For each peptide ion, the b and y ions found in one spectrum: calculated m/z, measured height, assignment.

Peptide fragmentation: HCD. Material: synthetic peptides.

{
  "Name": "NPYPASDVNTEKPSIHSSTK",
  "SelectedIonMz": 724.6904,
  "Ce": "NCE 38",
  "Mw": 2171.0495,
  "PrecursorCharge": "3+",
  "mzs": [147.113, 212.103, 248.160, 335.193, 375.166, 422.225, 428.730, 559.283, 672.367, 714.378, 745.315, 759.400, 807.394, 815.408, 850.926, 856.452, 899.453, 984.547, 1113.590, 1214.638, 1328.680],
  "intensities": [25, 38, 14, 24, 58, 42, 5, 37, 8, 11, 6, 9, 7, 9, 8, 100, 18, 26, 9, 15, 17],
  "label": ["y1", "b2", "y2", "y3", "b3", "y4", "y8++", "y5", "y6", "y13++", "b7", "y7", "b15++", "y15++", "y16++", "y8", "y17++", "y9", "y10", "y11", "y12"]
}

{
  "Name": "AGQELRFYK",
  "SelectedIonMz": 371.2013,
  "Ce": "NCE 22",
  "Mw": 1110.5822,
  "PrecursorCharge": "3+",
  "mzs": [129.066, 147.113, 229.126, 257.124, 307.176, 310.176, 328.180, 363.719, 428.240, 457.245, 492.269, 520.780, 613.346, 726.430, 855.472],
  "intensities": [10, 14, 1, 1, 2, 1, 1, 6, 11, 1, 25, 100, 1, 2, 3],
  "label": ["b2", "y1", "y3++", "b3", "y4++", "y2", "b6++", "y5++", "y6++", "y3", "y7++", "y8++", "y4", "y5", "y6"]
}

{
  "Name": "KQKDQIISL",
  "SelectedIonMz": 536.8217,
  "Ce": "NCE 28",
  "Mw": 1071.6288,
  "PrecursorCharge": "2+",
  "mzs": [132.102, 219.134, 257.161, 332.218, 371.216, 385.256, 427.758, 471.274, 500.283, 628.341, 741.425, 816.483, 854.509, 941.541, 944.541],
  "intensities": [15, 100, 5, 12, 34, 4, 65, 27, 6, 10, 74, 12, 92, 11, 14],
  "label": ["y1", "y2", "b2", "y3", "b6++", "b3", "b7++", "b8++", "b4", "b5", "b6", "y7", "b7", "b8", "y8"]
}

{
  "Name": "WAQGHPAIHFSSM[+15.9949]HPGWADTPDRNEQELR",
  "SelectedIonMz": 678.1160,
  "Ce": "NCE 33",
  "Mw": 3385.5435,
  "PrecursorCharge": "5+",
  "mzs": [175.119, 258.124, 288.203, 386.182, 472.749, 499.751, 530.263, 535.246, 545.304, 578.789, 580.263, 595.283, 616.802, 629.313, 660.318, 674.347, 686.826, 722.345, 748.003, 748.353, 788.390, 797.026, 815.384, 842.712, 843.895, 861.437, 892.422, 936.437, 944.491, 960.951, 1121.501, 1195.035],
  "intensities": [23, 16, 42, 5, 21, 5, 2, 10, 6, 14, 10, 49, 7, 100, 15, 4, 31, 37, 6, 16, 8, 8, 34, 9, 55, 5, 83, 16, 5, 9, 4, 4],
  "label": ["y1", "b2", "y2", "b3", "y7++", "b9++", "y8++", "b14+++", "y4", "y9++", "b5", "y15+++", "b11++", "y10++", "b12++", "y5", "y11++", "y12++", "y19+++", "b7", "y6", "y20+++", "y13++", "y21+++", "y14++", "b8", "y15++", "y24+++", "y7", "y16++", "y19++", "y20++"]
}

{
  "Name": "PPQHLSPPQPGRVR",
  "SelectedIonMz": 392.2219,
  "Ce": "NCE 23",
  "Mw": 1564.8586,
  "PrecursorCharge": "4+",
  "mzs": [175.119, 195.113, 230.619, 287.161, 292.685, 302.847, 323.171, 330.677, 331.858, 356.714, 369.552, 379.203, 405.241, 415.239, 453.767, 457.925, 460.230, 490.276, 491.759, 497.283, 553.825, 573.314, 584.363, 622.355, 660.346, 686.384, 712.421, 809.474],
  "intensities": [2, 1, 7, 14, 1, 27, 2, 37, 2, 1, 1, 5, 27, 6, 100, 1, 38, 58, 1, 63, 12, 3, 3, 13, 5, 1, 1, 1],
  "label": ["y1", "b2", "b4++", "b5++", "y5++", "y8+++", "b3", "b6++", "y9+++", "y6++", "y10+++", "b7++", "y7++", "y11+++", "y8++", "y12+++", "b4", "y13+++", "b9++", "y9++", "y10++", "b5", "y5", "y11++", "b6", "y12++", "y6", "y7"]
}

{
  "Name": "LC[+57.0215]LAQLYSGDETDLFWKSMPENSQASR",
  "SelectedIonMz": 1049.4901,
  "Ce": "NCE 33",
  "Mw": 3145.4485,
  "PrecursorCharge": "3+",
  "mzs": [175.119, 262.151, 274.122, 333.188, 387.206, 444.712, 458.243, 461.247, 548.279, 586.302, 617.796, 662.322, 699.386, 710.836, 784.370, 791.364, 840.912, 862.449, 888.417, 898.425, 948.949, 1013.470, 1019.457, 1099.495, 1106.490, 1143.011, 1224.542, 1234.584, 1281.084, 1345.114, 1380.632, 1420.664, 1567.732, 1680.816, 1896.891],
  "intensities": [8, 5, 100, 5, 46, 2, 17, 4, 7, 13, 4, 14, 6, 3, 2, 4, 4, 2, 86, 1, 2, 3, 22, 6, 59, 11, 14, 32, 7, 2, 4, 23, 12, 5, 1],
  "label": ["y1", "y2", "b2", "y3", "b3", "y8++", "b4", "y4", "y5", "b5", "y11++", "y6", "b6", "y12++", "y13++", "y7", "y14++", "b7", "y8", "y15++", "y16++", "y17++", "y9", "y19++", "y10", "y20++", "y21++", "y11", "y22++", "y23++", "y24++", "y12", "y13", "y14", "y16"]
}

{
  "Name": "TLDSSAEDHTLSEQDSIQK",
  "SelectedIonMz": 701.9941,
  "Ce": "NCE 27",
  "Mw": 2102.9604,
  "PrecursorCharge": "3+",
  "mzs": [147.113, 215.139, 275.171, 330.166, 417.198, 475.287, 504.230, 590.314, 643.323, 700.836, 718.373, 765.358, 800.876, 844.392, 847.416, 887.908, 934.448, 945.422, 956.396, 1001.964, 1047.532, 1148.579, 1285.638, 1400.665],
  "intensities": [3, 22, 3, 6, 1, 3, 1, 1, 2, 2, 2, 2, 5, 9, 1, 19, 6, 100, 2, 4, 3, 2, 1, 1],
  "label": ["y1", "b2", "y2", "b3", "b4", "y4", "b5", "y5", "y11++", "y12++", "y6", "y13++", "y14++", "y15++", "y7", "y16++", "y8", "y17++", "b9", "y18++", "y9", "y10", "y11", "y12"]
}

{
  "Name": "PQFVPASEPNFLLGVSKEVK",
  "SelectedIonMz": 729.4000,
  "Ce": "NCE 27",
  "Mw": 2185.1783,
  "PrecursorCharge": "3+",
  "mzs": [147.113, 226.119, 246.181, 373.187, 373.724, 472.255, 503.319, 569.308, 590.351, 640.345, 665.890, 746.441, 773.927, 809.446, 856.420, 857.972, 907.507, 971.009, 972.609, 981.041, 1067.516, 1214.584, 1330.773],
  "intensities": [8, 38, 7, 30, 3, 37, 2, 2, 7, 4, 21, 21, 3, 3, 13, 100, 11, 4, 5, 16, 6, 5, 6],
  "label": ["y1", "b2", "y2", "b3", "y7++", "b4", "y4", "b5", "y5", "b6", "y12++", "y7", "y14++", "y15++", "b8", "y16++", "y17++", "b18++", "y9", "y18++", "b10", "b11", "y12"]
}

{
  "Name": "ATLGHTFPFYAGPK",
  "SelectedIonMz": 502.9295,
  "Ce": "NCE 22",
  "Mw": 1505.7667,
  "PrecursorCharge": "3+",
  "mzs": [147.113, 173.092, 301.187, 341.682, 364.690, 372.224, 390.208, 413.216, 463.742, 480.257, 486.751, 535.287, 568.282, 581.304, 582.795, 603.801, 611.306, 667.848, 682.356, 718.372, 728.373, 779.409, 926.477, 972.494, 1027.525],
  "intensities": [1, 19, 3, 6, 3, 5, 45, 8, 1, 1, 2, 14, 2, 1, 8, 1, 22, 100, 12, 32, 15, 36, 3, 3, 4],
  "label": ["y1", "b2", "y3", "y6++", "b7++", "y4", "y7++", "b8++", "y8++", "b5", "b9++", "y5", "b10++", "b6", "y10++", "b11++", "y11++", "y12++", "y6", "y13++", "b7", "y7", "y8", "b9", "y9"]
}

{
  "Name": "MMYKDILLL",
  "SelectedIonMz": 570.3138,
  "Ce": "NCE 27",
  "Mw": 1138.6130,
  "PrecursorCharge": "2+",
  "mzs": [132.102, 245.186, 263.088, 358.270, 391.682, 426.152, 448.224, 504.766, 554.247, 669.273, 714.476, 782.358, 877.539, 895.442, 1008.526],
  "intensities": [24, 32, 12, 1, 2, 2, 10, 6, 1, 5, 3, 25, 24, 100, 36],
  "label": ["y1", "y2", "b2", "y3", "b6++", "b3", "b7++", "b8++", "b4", "b5", "y6", "b6", "y7", "b7", "b8"]
}